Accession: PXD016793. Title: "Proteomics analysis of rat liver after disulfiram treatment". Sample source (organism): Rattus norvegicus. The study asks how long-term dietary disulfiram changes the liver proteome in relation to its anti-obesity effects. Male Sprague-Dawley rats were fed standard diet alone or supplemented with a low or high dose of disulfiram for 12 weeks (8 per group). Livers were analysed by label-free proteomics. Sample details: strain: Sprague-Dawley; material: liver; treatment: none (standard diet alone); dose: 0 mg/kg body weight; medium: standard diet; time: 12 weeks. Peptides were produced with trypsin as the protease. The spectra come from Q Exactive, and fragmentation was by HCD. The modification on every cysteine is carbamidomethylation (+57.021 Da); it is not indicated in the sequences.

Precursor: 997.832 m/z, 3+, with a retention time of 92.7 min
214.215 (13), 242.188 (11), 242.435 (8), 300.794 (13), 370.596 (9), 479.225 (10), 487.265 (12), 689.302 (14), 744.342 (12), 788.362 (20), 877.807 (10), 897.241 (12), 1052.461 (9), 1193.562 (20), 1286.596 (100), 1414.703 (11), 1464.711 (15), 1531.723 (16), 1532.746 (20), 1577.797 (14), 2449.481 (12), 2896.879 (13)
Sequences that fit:
#1 ALN(+0.98)DHHVYLEGTLLKPNMVTAGHACTK (0.80)
Precursor neutral mass: 2990.474 Da
Fragment annotation:
  479.225 y4
  744.342 y7
  1286.596 y12
  1414.703 y13
  689.302 b6
  788.362 b7
  1193.562 b10
  1464.711 b13
  1577.797 b14
  242.188 LK internal